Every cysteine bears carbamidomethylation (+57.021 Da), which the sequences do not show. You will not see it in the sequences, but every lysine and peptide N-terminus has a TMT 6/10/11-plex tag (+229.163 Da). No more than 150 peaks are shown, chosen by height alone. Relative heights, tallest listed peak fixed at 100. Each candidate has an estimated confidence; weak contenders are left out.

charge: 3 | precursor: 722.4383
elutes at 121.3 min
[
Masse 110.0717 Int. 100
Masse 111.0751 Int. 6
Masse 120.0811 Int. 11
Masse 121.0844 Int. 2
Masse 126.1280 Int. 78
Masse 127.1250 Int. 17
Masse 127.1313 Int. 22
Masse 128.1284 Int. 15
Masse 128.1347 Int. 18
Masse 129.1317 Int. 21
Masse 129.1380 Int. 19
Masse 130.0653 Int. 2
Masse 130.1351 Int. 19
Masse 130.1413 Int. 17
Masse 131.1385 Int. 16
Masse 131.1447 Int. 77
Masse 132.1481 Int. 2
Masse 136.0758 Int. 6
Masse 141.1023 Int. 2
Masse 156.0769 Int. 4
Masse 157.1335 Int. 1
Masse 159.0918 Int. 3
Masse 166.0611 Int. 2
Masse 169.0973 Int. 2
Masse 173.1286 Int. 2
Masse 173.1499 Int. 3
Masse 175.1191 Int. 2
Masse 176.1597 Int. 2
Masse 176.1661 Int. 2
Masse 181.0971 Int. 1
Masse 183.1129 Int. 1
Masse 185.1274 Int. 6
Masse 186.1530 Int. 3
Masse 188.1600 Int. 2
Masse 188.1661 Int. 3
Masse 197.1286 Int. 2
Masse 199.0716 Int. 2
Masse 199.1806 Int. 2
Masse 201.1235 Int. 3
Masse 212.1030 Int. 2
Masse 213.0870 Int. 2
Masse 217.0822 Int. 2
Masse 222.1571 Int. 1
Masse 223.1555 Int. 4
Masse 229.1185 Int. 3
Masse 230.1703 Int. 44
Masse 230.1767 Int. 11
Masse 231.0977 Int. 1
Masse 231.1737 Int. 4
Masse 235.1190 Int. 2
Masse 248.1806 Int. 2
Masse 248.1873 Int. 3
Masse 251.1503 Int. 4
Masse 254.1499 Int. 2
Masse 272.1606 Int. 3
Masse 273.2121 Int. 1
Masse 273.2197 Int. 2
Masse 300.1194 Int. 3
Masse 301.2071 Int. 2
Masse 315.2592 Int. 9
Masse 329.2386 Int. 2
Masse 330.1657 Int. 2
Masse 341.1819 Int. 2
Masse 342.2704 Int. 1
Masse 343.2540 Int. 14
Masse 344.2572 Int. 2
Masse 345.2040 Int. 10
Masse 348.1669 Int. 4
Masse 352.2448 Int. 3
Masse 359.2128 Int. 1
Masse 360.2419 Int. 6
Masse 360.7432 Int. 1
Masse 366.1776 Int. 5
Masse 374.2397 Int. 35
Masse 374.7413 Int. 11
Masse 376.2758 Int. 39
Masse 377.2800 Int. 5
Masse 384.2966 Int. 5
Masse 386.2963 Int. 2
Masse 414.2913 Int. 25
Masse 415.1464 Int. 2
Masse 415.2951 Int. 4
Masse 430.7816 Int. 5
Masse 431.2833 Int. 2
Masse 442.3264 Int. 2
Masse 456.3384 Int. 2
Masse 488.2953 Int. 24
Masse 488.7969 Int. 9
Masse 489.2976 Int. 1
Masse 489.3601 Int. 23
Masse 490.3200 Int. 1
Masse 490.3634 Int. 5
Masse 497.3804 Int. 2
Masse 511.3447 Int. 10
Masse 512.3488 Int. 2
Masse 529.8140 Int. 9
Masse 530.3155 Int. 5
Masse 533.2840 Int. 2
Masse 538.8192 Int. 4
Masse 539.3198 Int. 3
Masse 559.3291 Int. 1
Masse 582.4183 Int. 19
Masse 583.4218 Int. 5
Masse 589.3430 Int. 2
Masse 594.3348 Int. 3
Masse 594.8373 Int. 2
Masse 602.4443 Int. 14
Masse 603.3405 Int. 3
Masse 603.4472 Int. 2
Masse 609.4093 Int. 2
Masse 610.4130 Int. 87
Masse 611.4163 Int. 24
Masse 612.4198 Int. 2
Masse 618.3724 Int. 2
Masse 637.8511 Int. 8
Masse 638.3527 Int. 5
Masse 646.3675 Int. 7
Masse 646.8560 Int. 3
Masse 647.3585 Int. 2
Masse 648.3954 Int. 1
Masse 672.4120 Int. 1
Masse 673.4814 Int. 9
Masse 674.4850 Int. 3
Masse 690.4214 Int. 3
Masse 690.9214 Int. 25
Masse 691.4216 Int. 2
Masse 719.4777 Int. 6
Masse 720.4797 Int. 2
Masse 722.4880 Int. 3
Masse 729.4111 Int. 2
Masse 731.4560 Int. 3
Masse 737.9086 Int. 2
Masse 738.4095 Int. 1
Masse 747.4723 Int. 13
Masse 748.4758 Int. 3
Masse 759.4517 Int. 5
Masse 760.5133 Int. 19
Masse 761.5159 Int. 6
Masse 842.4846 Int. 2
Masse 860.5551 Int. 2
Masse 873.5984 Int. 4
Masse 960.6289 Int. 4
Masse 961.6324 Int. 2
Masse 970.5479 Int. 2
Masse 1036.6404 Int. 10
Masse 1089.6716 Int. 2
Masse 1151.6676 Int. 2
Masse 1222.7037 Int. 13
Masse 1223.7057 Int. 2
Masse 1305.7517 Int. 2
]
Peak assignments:
y1 +K	376.2758
y2 +I	489.3601
y3 +L	602.4443
y4 +A	673.4814
y5 +S	760.5133
y6 +I	873.5984
y7 +S	960.6289
y8 +E	1089.6716
y10 +DT	1305.7517
b1 +I	343.2540
b2 +A	414.2913
b3 +P	511.3447
b4 +V	610.4130
b5 +H	747.4723
b5^2	374.2397
b6 +I	860.5551
b6^2	430.7816
b7^2 +D	488.2953
b8^2 +T	538.8192
b9^2 +E	603.3405
b10^2 +S	646.8560
b8-H2O^2	529.8140
b9-H2O^2	594.3348
b10-H2O^2	637.8511
b12-H2O^2	737.9086
a1	315.2592
a2	386.2963
a4	582.4183
a5	719.4777
AP-CO internal	141.1023
AL-CO internal	157.1335
AP internal	169.0973
SI-CO internal	173.1286
SI-H2O internal	183.1129
AL internal	185.1274
PV internal	197.1286
DT-H2O internal	199.0716
SI internal	201.1235
TE-H2O internal	213.0870
DT internal	217.0822
HI-CO internal	223.1555
ID internal	229.1185
TE internal	231.0977
HI internal	251.1503
ISA-H2O internal	254.1499
ISA internal	272.1606
IDT internal	330.1657
HID internal	366.1776
immonium H	110.0717
cleaved tag	230.1703
reporter ion	126.1280
reporter ion	127.1250
reporter ion	127.1313
reporter ion	128.1284
reporter ion	128.1347
reporter ion	129.1317
reporter ion	129.1380
reporter ion	130.1351
reporter ion	130.1413
reporter ion	131.1385
reporter ion	131.1447
immonium H+i	111.0751
reporter ion+i	132.1481
cleaved tag+i	231.1737
b1+i	344.2572
b5^2+i	374.7413
y1+i	377.2800
b2+i	415.2951
b6^2+i	431.2833
b7^2+i	488.7969
b7^2+2i	489.2976
y2+i	490.3634
b3+i	512.3488
b8-H2O^2+i	530.3155
b8^2+i	539.3198
a4+i	583.4218
b9-H2O^2+i	594.8373
y3+i	603.4472
b4+i	611.4163
b4+2i	612.4198
b10-H2O^2+i	638.3527
b10^2+i	647.3585
y4+i	674.4850
a5+i	720.4797
b12-H2O^2+i	738.4095
b5+i	748.4758
y5+i	761.5159
y7+i	961.6324
Rank 1: IAPVHIDTESISALIK
How sure: secure
Mods: only the fixed ones; Chemical formula: C93[13C]8H171N21[15N]2O28; Theoretical neutral mass: 2164.2873 Da; Intensity explained: 83%; Cleavages seen: 15 of 15; Protein: Sister chromatid cohesion protein PDS5 homolog B (PDS5B, Q9NTI5); Protein positions: 608-623; Organism: Homo sapiens; Measured neutral mass: 2164.293 Da; Order not fixed by the main ion series: none

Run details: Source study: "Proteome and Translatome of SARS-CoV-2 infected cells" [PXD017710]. The sample was prepared from Homo sapiens. Sample details: run type: fraction series; material: cells; fraction: 7. The digesting enzyme was trypsin. Precursors were fragmented using HCD; instrument: Q Exactive HF.